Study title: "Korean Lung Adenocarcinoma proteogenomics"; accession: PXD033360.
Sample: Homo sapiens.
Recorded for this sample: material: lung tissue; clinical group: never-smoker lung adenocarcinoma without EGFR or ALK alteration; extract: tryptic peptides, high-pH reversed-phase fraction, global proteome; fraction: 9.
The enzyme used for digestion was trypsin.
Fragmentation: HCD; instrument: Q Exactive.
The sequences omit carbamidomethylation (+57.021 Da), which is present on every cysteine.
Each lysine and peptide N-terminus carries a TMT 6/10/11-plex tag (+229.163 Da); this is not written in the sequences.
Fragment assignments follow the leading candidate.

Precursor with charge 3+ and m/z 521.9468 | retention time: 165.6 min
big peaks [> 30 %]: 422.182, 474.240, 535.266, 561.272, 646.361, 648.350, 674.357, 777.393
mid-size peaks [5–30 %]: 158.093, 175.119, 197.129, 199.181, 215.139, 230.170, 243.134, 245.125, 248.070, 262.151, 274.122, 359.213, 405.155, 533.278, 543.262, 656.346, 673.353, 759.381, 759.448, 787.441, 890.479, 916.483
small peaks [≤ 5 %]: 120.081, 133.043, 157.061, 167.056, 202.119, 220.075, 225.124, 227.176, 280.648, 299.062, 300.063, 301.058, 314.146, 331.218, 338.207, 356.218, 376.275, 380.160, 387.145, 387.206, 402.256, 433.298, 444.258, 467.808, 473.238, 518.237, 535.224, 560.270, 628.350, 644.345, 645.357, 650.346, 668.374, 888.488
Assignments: {"y1 +R": 175.12, "y2 +S": 262.15, "y3 +C": 422.18, "y4 +I": 535.27, "y5 +I": 648.35, "y6 +E": 777.39, "y7 +I": 890.48, "b1 +E": 359.21, "b2 +D": 474.24, "b3 +S": 561.27, "b4 +L": 674.36, "b5 +I": 787.44, "b6 +E": 916.48, "y1-NH3": 158.09, "y2-NH3": 245.13, "y3-NH3": 405.16, "y4-NH3": 518.24, "y6-H2O": 759.38, "b3-H2O": 543.26, "b4-H2O": 656.35, "a1": 331.22, "a3": 533.28, "a4": 646.36, "a5": 759.45, "a6": 888.49, "LI-CO internal": 199.18, "IE-CO internal": 215.14, "CS-CO internal": 220.08, "IE-H2O internal": 225.12, "LI internal": 227.18, "IE internal": 243.13, "CS internal": 248.07, "IC internal": 274.12, "LIE-H2O internal": 338.21, "LIE internal": 356.22, "IIC internal": 387.21, "Imm-C(cam)": 133.04, "cleaved tag": 230.17}
Best match: EDSLIEIICSR, 99%
Mods: only the fixed ones
Explained intensity: 91%
Cleavages seen: 10 of 10
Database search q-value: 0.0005
Measured neutral mass: 1562.819 Da
Peptide ends: one end was not made by the enzyme
Order not fixed by the main ion series: none